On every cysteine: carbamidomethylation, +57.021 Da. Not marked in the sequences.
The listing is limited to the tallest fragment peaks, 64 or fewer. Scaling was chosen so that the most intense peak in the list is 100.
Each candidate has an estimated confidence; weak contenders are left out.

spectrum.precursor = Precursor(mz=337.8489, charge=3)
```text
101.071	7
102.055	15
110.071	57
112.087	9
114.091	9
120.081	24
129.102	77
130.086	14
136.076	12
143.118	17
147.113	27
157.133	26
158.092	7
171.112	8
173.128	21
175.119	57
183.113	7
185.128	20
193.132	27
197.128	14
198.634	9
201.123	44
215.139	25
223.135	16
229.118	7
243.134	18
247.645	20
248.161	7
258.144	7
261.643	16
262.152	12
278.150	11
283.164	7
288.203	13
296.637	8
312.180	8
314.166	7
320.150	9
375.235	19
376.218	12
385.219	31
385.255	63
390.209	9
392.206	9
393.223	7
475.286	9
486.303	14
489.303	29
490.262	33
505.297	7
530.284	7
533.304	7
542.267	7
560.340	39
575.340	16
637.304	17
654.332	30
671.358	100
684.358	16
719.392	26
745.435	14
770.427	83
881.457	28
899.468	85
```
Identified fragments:
175.119 y1
262.152 y2
375.235 y3
490.262 y4
314.166 y5++
385.219 b3
261.643 b4++
637.304 b5
158.092 y1-NH3
110.071 imm. H
112.087 imm. R-NH3
Proposed sequence: RLDHDLSR - 99%
Chemical formula: C41H70N16O14
Calculated mass: 1010.5257 Da
Precursor error: -0.9 ppm
Matched intensity: 19%
Backbone bonds with an ion: 5 of 7
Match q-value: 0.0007
Neutral mass: 1010.525 Da

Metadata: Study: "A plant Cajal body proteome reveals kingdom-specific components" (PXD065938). The material is from Nicotiana benthamiana. Recorded for this sample: material: leaf nuclear fractions and isolated Cajal bodies; extract: fluorescence-activated sorted nuclei and particles, crosslink reversed; method: label-free, Orbitrap Exploris 480, top20 HCD; pooled peak list. Digestion was done with trypsin. Note that fragments of known charge are reported as if singly charged.